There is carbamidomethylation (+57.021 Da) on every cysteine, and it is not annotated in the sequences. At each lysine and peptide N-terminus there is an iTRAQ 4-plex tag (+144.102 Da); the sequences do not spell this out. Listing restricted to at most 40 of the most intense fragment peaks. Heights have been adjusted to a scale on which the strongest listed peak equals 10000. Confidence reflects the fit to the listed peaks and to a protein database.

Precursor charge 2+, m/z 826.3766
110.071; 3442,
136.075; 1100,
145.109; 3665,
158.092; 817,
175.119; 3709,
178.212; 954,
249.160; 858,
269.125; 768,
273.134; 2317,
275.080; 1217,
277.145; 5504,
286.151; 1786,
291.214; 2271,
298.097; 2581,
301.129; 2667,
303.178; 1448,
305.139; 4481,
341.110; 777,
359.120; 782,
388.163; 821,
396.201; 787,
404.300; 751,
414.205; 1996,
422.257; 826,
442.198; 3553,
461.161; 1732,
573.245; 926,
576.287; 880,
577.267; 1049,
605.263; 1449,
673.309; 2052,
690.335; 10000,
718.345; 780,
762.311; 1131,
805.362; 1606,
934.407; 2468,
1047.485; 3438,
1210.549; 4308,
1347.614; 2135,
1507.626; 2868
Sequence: CHYIEDNCLQR
Certainty: 99%
PTMs: only the fixed ones | Formula: C65[13C]3H106N21[15N]O22S2 | Calculated monoisotopic mass: 1650.7364 Da | Backbone bonds with an ion: 9 of 10 | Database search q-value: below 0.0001 | Source protein: ATP synthase subunit s, mitochondrial (Dmac2l, Q9CRA7) | Organism: Mus musculus | Precursor neutral mass: 1650.739 Da | Order not fixed by the main ion series: C8-L9
Annotation: [(175.119, "y1"), (303.178, "y2"), (576.287, "y4"), (690.335, "y5"), (805.362, "y6"), (934.407, "y7"), (1047.485, "y8"), (1210.549, "y9"), (1347.614, "y10"), (305.139, "b1"), (442.198, "b2"), (605.263, "b3"), (718.345, "b4"), (158.092, "y1-17"), (286.151, "y2-17"), (673.309, "y5-17"), (277.145, "a1"), (414.205, "a2"), (577.267, "a3"), (273.134, "internal HY-28"), (275.080, "internal NC"), (301.129, "internal HY"), (341.110, "internal EDN-18"), (359.120, "internal EDN"), (388.163, "internal NCL"), (110.071, "imm(H)"), (136.075, "imm(Y)"), (145.109, "whole tag")]

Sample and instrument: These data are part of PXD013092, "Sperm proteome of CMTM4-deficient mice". The sample originates from Mus musculus. Conditions of this sample: material: sperm; itraq mix: Cmtm4 knockout and wild type. The digest was prepared with trypsin. Instrument = Q Exactive.